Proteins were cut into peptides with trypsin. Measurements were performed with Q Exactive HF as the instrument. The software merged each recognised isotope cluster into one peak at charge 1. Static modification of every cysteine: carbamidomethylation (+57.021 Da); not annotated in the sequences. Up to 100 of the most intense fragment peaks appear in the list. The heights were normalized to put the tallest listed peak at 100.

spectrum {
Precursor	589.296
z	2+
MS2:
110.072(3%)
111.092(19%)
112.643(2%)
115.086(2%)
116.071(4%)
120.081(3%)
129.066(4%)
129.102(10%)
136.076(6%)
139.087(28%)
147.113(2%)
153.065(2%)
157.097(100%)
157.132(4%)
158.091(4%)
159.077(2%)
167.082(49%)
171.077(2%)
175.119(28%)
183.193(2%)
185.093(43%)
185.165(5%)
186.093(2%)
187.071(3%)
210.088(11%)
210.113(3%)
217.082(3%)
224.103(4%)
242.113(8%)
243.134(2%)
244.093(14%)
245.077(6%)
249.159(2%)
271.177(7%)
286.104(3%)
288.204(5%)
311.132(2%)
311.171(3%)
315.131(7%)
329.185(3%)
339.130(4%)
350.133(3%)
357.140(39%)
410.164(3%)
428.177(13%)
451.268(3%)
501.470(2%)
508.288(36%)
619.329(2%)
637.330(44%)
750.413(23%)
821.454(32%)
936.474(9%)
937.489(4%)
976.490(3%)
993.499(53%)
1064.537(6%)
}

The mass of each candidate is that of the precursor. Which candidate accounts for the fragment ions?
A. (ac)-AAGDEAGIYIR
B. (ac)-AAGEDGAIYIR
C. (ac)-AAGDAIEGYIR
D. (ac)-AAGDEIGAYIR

The answer is C.

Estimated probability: 0.85
Marked peaks: 129.066 -> int. AG; 136.076 -> imm Y; 157.097 -> a2; 158.091 -> y1-NH3; 159.077 -> int. DA-CO; 167.082 -> b2-H2O; 175.119 -> y1; 185.093 -> b2; 186.093 -> b2 isotope; 187.071 -> int. DA; 224.103 -> b3-H2O; 242.113 -> b3; 243.134 -> int. IE; 244.093 -> int. AGD; 271.177 -> y2-NH3; 288.204 -> y2; 315.131 -> int. AGDA; 339.130 -> b4-H2O; 350.133 -> int. EGY; 357.140 -> b4; 410.164 -> b5-H2O; 428.177 -> b5; 451.268 -> y3; 508.288 -> y4; 637.330 -> y5; 750.413 -> y6; 821.454 -> y7; 936.474 -> y8; 993.499 -> y9; 1064.537 -> y10